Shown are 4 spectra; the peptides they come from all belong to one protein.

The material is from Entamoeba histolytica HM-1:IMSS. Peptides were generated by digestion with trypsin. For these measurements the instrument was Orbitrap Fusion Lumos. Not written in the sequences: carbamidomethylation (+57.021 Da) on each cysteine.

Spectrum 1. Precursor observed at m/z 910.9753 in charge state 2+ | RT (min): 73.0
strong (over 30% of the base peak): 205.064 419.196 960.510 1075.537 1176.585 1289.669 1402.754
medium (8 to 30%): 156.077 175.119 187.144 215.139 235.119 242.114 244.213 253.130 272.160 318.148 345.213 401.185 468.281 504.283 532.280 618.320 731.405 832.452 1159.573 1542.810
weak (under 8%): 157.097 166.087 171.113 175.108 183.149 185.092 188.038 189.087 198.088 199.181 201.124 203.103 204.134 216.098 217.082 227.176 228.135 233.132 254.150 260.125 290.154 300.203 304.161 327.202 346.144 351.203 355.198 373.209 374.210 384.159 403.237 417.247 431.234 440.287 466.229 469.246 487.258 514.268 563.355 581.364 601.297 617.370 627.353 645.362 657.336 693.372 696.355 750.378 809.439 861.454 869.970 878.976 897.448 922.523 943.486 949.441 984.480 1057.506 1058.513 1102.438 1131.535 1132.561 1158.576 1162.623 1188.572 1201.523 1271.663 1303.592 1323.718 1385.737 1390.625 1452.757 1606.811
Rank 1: TLGM(ox)ILTDQTINSLER
P(correct): 0.99
Labelled peaks: y10 at 1176.585, y11 at 1289.669, y9 at 1075.537, b4 at 419.196, int GM(ox) at 205.064, y12 at 1402.754, y8 at 960.510, a2 at 187.144, b3 at 272.160, int LGM(ox) at 318.148, y7 at 832.452, y5 at 618.320, y4 at 504.283, b5 at 532.280, y1 at 175.119, b2 at 215.139, y6 at 731.405, y14-CH4SO at 1542.810, b4-H2O at 401.185, b5-CH4SO at 468.281, b5-H2O at 514.268, p-CH4SO 2+ at 878.976, y14 at 1606.811, y11-H2O at 1271.663, b4-CH4SO at 355.198, y2 at 304.161, b6-CH4SO at 581.364, y8-NH3 at 943.486, int TD at 217.082, y10-H2O at 1158.576, b3-H2O at 254.150, int LGM(ox)I at 431.234, int M(ox)IL at 374.210, b6 at 645.362, y3 at 417.247, y9-NH3 at 1058.513, a6 at 617.370, int LG at 171.113, y5-NH3 at 601.297, int TD-CO at 189.087, b6-H2O at 627.353, int SL at 201.124, int IL-CO at 199.181, y12-NH3 2+ at 693.372, int IN at 228.135, int IL at 227.176, y12-NH3 at 1385.737

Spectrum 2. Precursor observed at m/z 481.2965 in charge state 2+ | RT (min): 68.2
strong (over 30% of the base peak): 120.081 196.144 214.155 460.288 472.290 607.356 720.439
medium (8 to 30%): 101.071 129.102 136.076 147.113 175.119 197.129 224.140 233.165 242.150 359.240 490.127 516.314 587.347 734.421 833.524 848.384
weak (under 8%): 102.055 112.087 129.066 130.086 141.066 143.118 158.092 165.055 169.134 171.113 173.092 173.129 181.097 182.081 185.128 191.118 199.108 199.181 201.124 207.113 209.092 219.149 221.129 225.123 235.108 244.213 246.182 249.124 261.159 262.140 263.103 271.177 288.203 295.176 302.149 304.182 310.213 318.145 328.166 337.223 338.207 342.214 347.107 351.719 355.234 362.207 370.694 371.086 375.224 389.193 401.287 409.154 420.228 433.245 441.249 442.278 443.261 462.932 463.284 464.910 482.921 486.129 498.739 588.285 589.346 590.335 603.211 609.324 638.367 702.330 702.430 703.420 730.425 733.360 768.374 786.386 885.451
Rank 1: QLLFTALR
P(correct): 0.99
Labelled peaks: immonium F at 120.081, y6 at 720.439, y5 at 607.356, y4 at 460.288, p-H2O 2+ at 472.290, a2 at 214.155, y1 at 175.119, b2-H2O at 224.140, y3 at 359.240, b2 at 242.150, int LF-CO at 233.165, y7 at 833.524, a1 at 101.071, y2 at 288.203, b3-H2O at 337.223, b3-NH3 at 338.207, y5-H2O at 589.346, y2-NH3 at 271.177, b2-NH3 at 225.123, b3 at 355.234, int LF at 261.159, y1-NH3 at 158.092, y3-NH3 at 342.214, int FT at 249.124, y5-NH3 at 590.335, y6-H2O at 702.430, int LFT at 362.207, y6-H2O 2+ at 351.719, y4-NH3 at 443.261, y6-NH3 at 703.420, y5-H2O 2+ at 295.176, y4-H2O at 442.278, int FT-CO at 221.129, y5 2+ at 304.182, int LFTA at 433.245, immonium R-NH3 at 112.087, int TA at 173.092, int AL at 185.128
Likely co-fragmented peptide: EPFADLLR, 2+, precursor 480.76. Ions: y3 at 401.287, y4 at 516.314, y5 at 587.347, y6 at 734.421

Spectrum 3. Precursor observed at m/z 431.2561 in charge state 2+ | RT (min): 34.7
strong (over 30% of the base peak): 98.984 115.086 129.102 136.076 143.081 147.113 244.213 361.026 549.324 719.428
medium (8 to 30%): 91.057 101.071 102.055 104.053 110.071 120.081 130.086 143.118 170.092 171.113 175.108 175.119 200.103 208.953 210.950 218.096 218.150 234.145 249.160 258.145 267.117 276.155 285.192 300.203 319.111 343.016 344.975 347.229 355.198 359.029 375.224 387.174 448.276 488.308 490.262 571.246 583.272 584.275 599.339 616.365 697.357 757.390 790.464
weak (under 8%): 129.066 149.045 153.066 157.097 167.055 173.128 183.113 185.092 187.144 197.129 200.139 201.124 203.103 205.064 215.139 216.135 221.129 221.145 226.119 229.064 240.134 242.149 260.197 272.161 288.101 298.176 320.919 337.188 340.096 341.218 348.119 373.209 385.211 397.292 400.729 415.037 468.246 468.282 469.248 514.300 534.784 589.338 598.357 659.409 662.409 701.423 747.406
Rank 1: AAGITTLSK
P(correct): 0.99
Labelled peaks: a2 at 115.086, y7 at 719.428, b2 at 143.081, y5 at 549.324, y1-H2O at 129.102, y1 at 147.113, y1-NH3 at 130.086, y2 at 234.145, b3 at 200.103, y8 at 790.464, y4 at 448.276, y3 at 347.229, y6 at 662.409, int AGI at 242.149, y7-H2O at 701.423, int GIT at 272.161, int GITT at 373.209, y2-H2O at 216.135
Likely co-fragmented peptide: NMQLVEK, 2+, precursor 431.23. Ions: y2 at 276.155, y3 at 375.224, y4 at 488.308, y5 at 616.365, y6 at 747.406

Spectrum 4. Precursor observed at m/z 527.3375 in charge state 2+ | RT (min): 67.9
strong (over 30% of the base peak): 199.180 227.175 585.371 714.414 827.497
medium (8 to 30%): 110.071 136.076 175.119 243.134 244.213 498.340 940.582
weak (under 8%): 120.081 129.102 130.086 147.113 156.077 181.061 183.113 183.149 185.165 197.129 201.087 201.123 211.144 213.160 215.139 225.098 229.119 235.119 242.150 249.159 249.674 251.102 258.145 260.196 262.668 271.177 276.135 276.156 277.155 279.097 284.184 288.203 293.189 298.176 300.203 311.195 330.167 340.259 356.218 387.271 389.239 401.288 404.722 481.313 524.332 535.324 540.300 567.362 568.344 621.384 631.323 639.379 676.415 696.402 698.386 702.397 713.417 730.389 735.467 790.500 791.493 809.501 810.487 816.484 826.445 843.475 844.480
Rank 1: LLLESPIIR
P(correct): 0.99
Labelled peaks: y7 at 827.497, a2 at 199.180, y6 at 714.414, b2 at 227.175, y5 at 585.371, y4 at 498.340, y1 at 175.119, y8 at 940.582, int LE at 243.134, int LE-CO at 215.139, y6-H2O at 696.402, y4-NH3 at 481.313, int LES at 330.167, b3 at 340.259, y4 2+ at 249.674, y5-NH3 at 568.344, y2-NH3 at 271.177, int LLE at 356.218, y2 at 288.203, int PI-CO at 183.149, y5 2+ at 293.189, y5-H2O at 567.362, y5-H2O 2+ at 284.184, int SPI at 298.176, int PI at 211.144, y3 at 401.288

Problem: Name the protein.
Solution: Coatomer subunit gamma (EHI_040700, A0A8U0WPW7).

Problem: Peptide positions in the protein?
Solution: QLLFTALR (83-90), TLGMILTDQTINSLER (124-139), LLLESPIIR (481-489), AAGITTLSK (490-498).

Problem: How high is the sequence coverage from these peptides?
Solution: 42 of 844 residues; coverage 5%.